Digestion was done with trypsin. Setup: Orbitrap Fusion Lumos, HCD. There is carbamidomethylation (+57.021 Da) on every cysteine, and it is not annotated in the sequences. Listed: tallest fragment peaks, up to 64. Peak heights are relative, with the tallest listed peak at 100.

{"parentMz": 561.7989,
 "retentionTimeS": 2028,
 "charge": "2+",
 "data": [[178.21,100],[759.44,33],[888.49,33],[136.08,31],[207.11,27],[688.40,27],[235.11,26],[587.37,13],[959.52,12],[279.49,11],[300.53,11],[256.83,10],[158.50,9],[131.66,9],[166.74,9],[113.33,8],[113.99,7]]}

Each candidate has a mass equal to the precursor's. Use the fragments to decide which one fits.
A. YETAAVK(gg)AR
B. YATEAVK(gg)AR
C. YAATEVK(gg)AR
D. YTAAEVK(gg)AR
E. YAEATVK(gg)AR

Final answer: E, YAEATVK(gg)AR.

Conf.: confident, 99%
Assignments: imm. Y at 136.08; a2 at 207.11; b2 at 235.11; y4 at 587.37; y5 at 688.40; y6 at 759.44; y7 at 888.49; y8 at 959.52